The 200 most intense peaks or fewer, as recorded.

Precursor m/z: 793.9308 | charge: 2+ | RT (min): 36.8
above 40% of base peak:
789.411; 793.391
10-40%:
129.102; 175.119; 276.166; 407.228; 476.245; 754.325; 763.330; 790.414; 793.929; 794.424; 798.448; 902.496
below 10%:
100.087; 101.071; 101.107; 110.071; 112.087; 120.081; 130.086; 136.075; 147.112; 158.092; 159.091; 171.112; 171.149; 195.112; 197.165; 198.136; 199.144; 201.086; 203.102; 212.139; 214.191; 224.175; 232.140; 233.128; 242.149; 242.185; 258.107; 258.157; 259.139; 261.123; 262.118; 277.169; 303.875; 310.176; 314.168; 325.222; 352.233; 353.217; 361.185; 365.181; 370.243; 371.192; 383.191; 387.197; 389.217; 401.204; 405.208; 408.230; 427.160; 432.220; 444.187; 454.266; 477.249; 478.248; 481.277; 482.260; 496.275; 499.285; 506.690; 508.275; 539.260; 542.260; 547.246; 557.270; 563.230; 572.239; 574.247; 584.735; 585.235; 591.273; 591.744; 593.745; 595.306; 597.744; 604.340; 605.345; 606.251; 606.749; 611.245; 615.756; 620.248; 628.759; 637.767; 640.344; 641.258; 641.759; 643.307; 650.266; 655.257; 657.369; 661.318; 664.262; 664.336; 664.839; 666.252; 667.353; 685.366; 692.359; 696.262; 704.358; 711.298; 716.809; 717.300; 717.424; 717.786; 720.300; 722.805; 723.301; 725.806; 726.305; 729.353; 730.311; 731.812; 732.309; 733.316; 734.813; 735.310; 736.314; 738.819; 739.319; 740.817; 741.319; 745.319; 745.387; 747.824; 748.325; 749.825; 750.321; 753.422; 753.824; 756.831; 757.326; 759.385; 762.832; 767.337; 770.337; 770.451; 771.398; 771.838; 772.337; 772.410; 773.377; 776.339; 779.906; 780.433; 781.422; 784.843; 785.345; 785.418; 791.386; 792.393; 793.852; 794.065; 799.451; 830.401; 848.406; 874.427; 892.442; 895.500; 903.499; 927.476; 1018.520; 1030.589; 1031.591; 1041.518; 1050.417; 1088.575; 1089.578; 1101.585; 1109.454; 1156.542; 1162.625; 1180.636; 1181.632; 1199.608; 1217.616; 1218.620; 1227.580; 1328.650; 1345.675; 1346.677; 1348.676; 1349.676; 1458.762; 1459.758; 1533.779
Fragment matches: y1 +K = 147.11 | y2 +Y = 310.18 | y3 +P = 407.23 | y4 +T = 508.28 | y5 +S = 595.31 | y6 +P = 692.36 | y7 +P = 789.41 | y8 +I = 902.50 | y9 +W = 1088.58 | y10 +E = 1217.62 | y11 +Q = 1345.68 | y12 +I = 1458.76 | b2 +KI = 242.19 | b3 +Q = 370.24 | b4 +E = 499.29 | b5 +W = 685.37 | b6 +I = 798.45 | b7 +P = 895.50 | b10 +PST = 1180.64 | y1-H2O = 129.10 | y1-NH3 = 130.09 | y3-H2O = 389.22 | y7-H2O = 771.40 | y10-H2O = 1199.61 | y11-NH3 = 1328.65 | y11-H2O^2+ = 664.34 | b2-H2O = 224.18 | b3-H2O = 352.23 | b3-NH3 = 353.22 | b4-H2O = 481.28 | b4-NH3 = 482.26 | b5-H2O = 667.35 | b6-H2O = 780.43 | b6-NH3 = 781.42 | b10-H2O = 1162.63 | a1 = 101.11 | a2 = 214.19 | a5 = 657.37 | a6 = 770.45 | precursor-NH3^2+ = 785.42 | precursor^2+ = 793.93 | internal IQE = 371.19 | internal PPST = 383.19 | internal QEW = 444.19 | internal IQEW = 557.27 | internal PPSTPY = 643.31 | Q immonium = 101.07 | Y immonium = 136.08 | W immonium = 159.09 | y3 isotope = 408.23 | y11-H2O^2+ isotope = 664.84 | y7 isotope = 790.41 | precursor^2+ isotope = 794.42 | b6 isotope = 799.45 | y8 isotope = 903.50 | y9 isotope = 1089.58 | b10 isotope = 1181.63 | y10 isotope = 1218.62 | y11 isotope = 1346.68 | y12 isotope = 1459.76
Putative peptide: KIQEWIPPSTPYK
Est. probability: 99%
Monoisotopic mass: 1585.8504 Da
Mass error: -2.1 ppm
Explained intensity: 42%
Source protein: NADH dehydrogenase [ubiquinone] 1 alpha subcomplex subunit 12 (NDUFA12, Q9UI09)
Protein positions: 133-145
Protein's organism: Homo sapiens
Observed mass: 1585.847 Da
Stretches of unproven order: none

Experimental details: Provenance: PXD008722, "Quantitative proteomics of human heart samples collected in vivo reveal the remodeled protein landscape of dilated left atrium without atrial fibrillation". In terms of species, the sample is from Homo sapiens. Experimental condition: material: right atrium biopsy; clinical group: mitral valve regurgitation; fraction: 3. Enzyme: trypsin. The spectra come from Q Exactive, and fragmentation was by HCD.